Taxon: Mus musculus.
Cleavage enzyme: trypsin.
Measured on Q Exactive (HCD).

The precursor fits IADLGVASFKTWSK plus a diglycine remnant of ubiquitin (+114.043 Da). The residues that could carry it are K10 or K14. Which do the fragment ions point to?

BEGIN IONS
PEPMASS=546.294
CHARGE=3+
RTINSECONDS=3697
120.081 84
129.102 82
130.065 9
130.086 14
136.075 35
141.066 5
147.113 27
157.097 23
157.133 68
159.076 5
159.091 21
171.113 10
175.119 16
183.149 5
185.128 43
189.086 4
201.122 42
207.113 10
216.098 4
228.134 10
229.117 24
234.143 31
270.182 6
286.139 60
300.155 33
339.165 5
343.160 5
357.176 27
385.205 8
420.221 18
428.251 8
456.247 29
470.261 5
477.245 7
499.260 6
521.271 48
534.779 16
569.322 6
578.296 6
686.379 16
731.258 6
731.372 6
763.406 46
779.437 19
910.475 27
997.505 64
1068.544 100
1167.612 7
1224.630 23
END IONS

ion(s): y1 at 147.113, y2 at 234.143 and y4 at 521.271 | fits: K10 | does not fit: K14. The modified residue is K10: IADLGVASFK[GG]TWSK.

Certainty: 99%
Fragment ions: {"y8": 1068.54, "imm. F": 120.08, "y1-H2O": 129.10, "a2": 157.13, "y7": 997.51, "internal-DLG": 286.14, "y4": 521.27, "y5": 763.41, "b2": 185.13, "internal-DL-CO": 201.12, "b3": 300.16, "y2": 234.14, "y6": 910.48, "y1": 147.11, "internal-ADLG": 357.18, "internal-DL": 229.12, "internal-GV": 157.10, "y10": 1224.63, "imm. W": 159.09, "y3": 420.22, "y8^2": 534.78, "y1-NH3": 130.09, "internal-LG": 171.11, "internal-GVA": 228.13, "internal-DLGV": 385.21, "internal-SFK[GG]": 477.25, "y9": 1167.61, "b6": 569.32, "internal-LGV": 270.18, "internal-SFK[GG]T": 578.30, "y7^2": 499.26, "internal-AS": 159.08, "b5": 470.26, "internal-AS-H2O": 141.07}